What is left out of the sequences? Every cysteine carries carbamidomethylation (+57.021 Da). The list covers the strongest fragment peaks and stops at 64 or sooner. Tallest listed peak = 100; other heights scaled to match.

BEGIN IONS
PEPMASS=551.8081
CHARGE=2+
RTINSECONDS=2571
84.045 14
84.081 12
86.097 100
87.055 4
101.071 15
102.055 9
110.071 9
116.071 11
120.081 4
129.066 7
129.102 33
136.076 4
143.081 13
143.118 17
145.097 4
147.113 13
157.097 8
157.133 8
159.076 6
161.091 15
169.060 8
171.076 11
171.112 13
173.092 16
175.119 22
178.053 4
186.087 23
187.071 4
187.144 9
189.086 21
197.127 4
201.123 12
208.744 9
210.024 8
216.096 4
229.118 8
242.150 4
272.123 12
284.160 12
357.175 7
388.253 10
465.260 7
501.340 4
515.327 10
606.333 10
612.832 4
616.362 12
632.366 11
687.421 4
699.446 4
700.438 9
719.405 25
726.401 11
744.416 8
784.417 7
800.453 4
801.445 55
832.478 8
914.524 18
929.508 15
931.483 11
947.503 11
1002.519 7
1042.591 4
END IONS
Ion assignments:
ion	m/z
immonium Q-NH3	84.045
immonium K-NH3	84.081
immonium L/I	86.097
immonium Q	101.071
y1-H2O	129.102
y1	147.113
a2	161.091
b2-H2O	171.076
b2	189.086
b3-H2O	284.160
internal QDI	357.175
y3	388.253
y4	501.340
y5	616.362
y6-H2O	726.401
y6	744.416
y7-NH3	784.417
y7	801.445
y8	914.524
Peptide matches:
  STLGQDIQIK, high
Mods: none
Calculated mass: 1101.6030 Da
Precursor error: -1.2 ppm
Share of listed intensity explained: 48%
Cleavages seen: 7 of 9
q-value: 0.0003
Protein match: Subtilisin-like serine protease (RAM_03660, A0A9R0U644)
Precursor neutral mass: 1101.602 Da
Order taken from the database: S1-T2, Q8-I9
Probably mixed in: GQVEQAINDGKLQVR (3+, m/z 552.30): y1 175.119, b2 186.087, y4 515.327, y6 700.438, y8 929.508, y9 1042.591

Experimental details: Species of origin: Amycolatopsis mediterranei S699. Sample conditions: material: cells. Proteins were cut into peptides with trypsin. Spectrometer: Q Exactive.